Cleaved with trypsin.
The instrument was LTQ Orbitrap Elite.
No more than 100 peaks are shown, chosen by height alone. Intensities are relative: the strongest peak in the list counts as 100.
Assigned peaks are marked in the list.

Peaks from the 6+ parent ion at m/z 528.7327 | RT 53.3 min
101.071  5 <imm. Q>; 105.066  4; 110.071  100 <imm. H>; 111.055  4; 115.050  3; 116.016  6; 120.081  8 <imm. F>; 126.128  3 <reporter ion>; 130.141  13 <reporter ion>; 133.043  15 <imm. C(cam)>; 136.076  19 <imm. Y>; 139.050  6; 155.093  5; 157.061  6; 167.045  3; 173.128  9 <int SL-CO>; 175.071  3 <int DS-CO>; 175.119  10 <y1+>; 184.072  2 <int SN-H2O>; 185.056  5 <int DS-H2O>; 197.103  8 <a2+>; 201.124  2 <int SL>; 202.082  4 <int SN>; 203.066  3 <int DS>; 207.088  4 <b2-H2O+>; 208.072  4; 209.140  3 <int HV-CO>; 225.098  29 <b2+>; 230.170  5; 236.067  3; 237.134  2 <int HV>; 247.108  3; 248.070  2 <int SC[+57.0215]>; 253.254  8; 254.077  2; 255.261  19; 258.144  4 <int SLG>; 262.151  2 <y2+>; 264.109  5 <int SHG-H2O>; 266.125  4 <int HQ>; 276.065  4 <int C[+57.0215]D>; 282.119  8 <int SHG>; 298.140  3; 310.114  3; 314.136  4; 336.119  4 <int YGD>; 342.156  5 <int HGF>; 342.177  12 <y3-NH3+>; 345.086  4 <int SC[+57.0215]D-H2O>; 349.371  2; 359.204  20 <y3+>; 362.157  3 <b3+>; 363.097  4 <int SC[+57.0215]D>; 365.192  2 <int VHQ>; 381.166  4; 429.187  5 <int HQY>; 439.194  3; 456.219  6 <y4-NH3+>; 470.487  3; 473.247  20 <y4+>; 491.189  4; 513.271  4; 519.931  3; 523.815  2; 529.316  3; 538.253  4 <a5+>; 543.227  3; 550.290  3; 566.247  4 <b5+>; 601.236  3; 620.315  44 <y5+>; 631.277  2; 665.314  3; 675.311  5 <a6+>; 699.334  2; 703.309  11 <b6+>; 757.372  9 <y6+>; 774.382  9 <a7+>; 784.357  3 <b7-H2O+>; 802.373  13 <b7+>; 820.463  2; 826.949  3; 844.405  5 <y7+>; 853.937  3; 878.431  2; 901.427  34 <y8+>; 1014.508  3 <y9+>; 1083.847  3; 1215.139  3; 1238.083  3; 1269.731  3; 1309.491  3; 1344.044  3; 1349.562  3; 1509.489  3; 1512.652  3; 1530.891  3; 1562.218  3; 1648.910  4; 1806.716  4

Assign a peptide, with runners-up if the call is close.
HSHGFHVHQYGDTSNSC[+57.0215]DSLGSHFNPSR
Confidence in the match: confident, 99%
Alternatives: nothing close

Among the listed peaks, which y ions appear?
y1, y2, y3, y4, y5, y6, y7, y8 and y9.

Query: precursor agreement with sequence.
The calculated m/z equals 528.7314; accordingly, the error equals +2.4 ppm.

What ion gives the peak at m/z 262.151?
m/z 262.151 is y2+: the last 2 residues (SR), charge 1+.